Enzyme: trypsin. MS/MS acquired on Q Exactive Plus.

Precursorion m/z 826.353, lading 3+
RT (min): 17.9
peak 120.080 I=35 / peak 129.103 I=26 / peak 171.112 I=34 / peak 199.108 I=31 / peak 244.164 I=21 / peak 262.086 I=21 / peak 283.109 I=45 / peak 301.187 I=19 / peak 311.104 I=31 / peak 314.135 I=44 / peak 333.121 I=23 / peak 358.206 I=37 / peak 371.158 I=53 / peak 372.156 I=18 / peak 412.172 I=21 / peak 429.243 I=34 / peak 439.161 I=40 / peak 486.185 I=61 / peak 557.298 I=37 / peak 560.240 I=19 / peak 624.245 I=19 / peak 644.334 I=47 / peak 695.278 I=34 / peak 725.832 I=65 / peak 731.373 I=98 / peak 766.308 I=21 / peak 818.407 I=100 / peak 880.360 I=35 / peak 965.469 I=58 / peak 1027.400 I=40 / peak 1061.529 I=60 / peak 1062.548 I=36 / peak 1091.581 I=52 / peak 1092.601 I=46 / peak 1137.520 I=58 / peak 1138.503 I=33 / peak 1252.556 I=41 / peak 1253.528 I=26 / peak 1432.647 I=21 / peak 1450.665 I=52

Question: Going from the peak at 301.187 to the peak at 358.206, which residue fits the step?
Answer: They sit 57.019 apart, and that matches glycine (G) (residue mass 57.021).

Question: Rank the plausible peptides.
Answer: M[Oxidation]YQGGAAAGGM[Oxidation]PTDGDFSSSGAAGGPK (confidence 99%)

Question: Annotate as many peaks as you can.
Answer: {"120.080": "immonium F", "129.103": "y1-18", "171.112": "internal PT-28", "199.108": "internal PT", "244.164": "y2", "262.086": "internal GGM[Oxidation]", "283.109": "a2", "301.187": "y3", "311.104": "b2", "314.135": "internal PTD", "333.121": "internal AGGM[Oxidation]", "358.206": "y4", "371.158": "internal PTDG", "429.243": "y5", "439.161": "b3", "486.185": "internal PTDGD", "557.298": "y7", "624.245": "b6", "644.334": "y8", "695.278": "b7", "725.832": "y16(2+)", "731.373": "y9", "766.308": "b8", "818.407": "y10", "880.360": "b10", "965.469": "y11", "1027.400": "b11", "1137.520": "y13", "1252.556": "y14", "1432.647": "y16-18", "1450.665": "y16"}

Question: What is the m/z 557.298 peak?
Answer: The peak at m/z 557.298 comes from y7, that is, the last 7 residues (GAAGGPK), charge 1+.

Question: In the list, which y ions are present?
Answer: y2, y3, y4, y5, y7, y8, y9, y10, y11, y13, y14 and y16.

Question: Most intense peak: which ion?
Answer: m/z 818.407 represents y10, namely the last 10 residues (SSSGAAGGPK), charge 1+.